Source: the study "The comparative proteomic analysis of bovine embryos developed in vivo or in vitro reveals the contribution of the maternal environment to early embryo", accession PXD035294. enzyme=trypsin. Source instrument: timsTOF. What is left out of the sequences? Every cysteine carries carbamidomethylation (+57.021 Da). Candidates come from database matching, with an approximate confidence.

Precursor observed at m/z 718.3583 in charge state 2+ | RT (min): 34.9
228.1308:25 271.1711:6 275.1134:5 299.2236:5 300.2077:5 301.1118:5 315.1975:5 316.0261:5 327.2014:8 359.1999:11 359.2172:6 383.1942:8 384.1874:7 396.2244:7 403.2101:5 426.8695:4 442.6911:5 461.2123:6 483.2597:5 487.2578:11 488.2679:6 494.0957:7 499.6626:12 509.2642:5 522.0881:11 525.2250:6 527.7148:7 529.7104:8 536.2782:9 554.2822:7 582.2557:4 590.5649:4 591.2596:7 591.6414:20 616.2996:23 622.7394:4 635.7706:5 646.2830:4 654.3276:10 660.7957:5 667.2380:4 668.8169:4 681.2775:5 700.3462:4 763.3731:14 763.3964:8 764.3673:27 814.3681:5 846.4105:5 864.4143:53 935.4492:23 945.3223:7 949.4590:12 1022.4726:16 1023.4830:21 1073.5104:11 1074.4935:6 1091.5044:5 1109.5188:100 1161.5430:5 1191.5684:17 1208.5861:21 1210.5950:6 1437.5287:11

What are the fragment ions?
1109.5188  y10
864.4143  y7
228.1308  b3
935.4492  y8
616.2996  y5
1208.5861  y11
1023.4830  y9 iso1
1191.5684  y11-NH3
1022.4726  y9
763.3731  y6
949.4590  b10
359.1999  y3
487.2578  y4
654.3276  y12++
327.2014  b4
396.2244  b5-H2O
554.2822  b7-H2O
1091.5044  y10-H2O
846.4105  y7-H2O
483.2597  b6-H2O

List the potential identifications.
AGVVSSATFEQPSR - 99%

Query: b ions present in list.
b3, b4 and b10.

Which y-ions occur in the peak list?
y3, y4, y5, y6, y7, y8, y9, y10, y11 and y12.